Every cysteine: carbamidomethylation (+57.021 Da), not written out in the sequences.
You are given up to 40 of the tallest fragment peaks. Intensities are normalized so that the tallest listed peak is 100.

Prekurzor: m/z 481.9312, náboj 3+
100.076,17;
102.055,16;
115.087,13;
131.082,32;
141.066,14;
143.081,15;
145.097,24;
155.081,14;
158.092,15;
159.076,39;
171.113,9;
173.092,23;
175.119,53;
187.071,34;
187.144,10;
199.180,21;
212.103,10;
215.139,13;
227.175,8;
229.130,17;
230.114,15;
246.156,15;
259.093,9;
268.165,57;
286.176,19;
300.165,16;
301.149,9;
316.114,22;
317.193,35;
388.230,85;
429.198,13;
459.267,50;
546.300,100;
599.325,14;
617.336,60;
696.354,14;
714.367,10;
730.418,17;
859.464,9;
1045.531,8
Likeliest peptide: ATLLGEELASAAAAR
Reliability: 99%
Could also be: none
Formula: C61H106N18O22 | Share of listed intensity explained: 98% | Bonds covered: 12 of 14 | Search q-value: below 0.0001 | Stretches of unproven order: A1-T2, G5-E6
Assignments:
immonium E 102.055
int. AA-CO 115.087
int. AS-CO 131.082
int. AS-H2O 141.066
int. AA 143.081
a2 145.097
b2-H2O 155.081
y1-NH3 158.092
int. AS 159.076
int. LG 171.113
b2 173.092
y1 175.119
int. GE 187.071
int. TL-CO 187.144
int. LL-CO 199.180
int. ASA-H2O 212.103
int. TL 215.139
int. LL 227.175
y2-NH3 229.130
int. ASA 230.114
y2 246.156
int. EE 259.093
b3-H2O 268.165
b3 286.176
y3-NH3 300.165
int. ASAA 301.149
int. GEE 316.114
y3 317.193
y4 388.230
int. LGEE 429.198
y5 459.267
y6 546.300
y7-H2O 599.325
y7 617.336
b7-H2O 696.354
b7 714.367
y8 730.418
y9 859.464
y11 1045.531

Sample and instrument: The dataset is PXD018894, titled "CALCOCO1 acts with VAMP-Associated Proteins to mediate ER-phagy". This sample is of Homo sapiens origin. The peptides come from proteins digested with trypsin. MS instrument: Q Exactive | fragmentation: HCD.